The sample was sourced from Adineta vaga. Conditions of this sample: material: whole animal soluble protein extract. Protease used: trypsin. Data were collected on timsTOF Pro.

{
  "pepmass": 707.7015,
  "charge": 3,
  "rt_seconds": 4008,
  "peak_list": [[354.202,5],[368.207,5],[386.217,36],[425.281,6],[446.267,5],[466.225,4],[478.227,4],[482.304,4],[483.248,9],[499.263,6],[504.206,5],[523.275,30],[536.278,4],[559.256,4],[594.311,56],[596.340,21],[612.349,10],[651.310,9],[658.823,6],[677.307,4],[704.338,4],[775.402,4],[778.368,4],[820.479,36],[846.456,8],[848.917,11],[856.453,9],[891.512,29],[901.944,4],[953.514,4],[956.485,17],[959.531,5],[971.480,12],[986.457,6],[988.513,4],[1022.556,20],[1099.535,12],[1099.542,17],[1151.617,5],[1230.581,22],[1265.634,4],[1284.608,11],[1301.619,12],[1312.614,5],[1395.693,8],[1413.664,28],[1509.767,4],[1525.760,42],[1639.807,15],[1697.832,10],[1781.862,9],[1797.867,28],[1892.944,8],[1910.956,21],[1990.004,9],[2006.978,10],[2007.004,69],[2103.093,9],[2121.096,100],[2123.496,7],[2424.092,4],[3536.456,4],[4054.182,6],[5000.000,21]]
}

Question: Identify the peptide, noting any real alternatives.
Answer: LPLTGNPYDQMAIIAHPNR, probability 99%

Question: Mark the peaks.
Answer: 386.217: y3, 523.275: y4, 594.311: y5, 354.202: y6^2, 820.479: y7, 891.512: y8, 446.267: y8^2, 1022.556: y9, 1265.634: y11, 1525.760: y13, 1639.807: y14, 848.917: y15^2, 1797.867: y16, 1910.956: y17, 425.281: b4, 482.304: b5, 596.340: b6, 856.453: b8, 971.480: b9, 1099.542: b10, 1230.581: b11, 1301.619: b12, 1892.944: y17-H2O, 1990.004: y18-H2O, 1284.608: b12-NH3, 1509.767: b14-H2O, 2121.096: precursor, 504.206: internal-PYDQ

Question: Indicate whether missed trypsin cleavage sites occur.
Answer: It has none.

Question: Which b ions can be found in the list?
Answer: b4, b5, b6, b8, b9, b10, b11 and b12.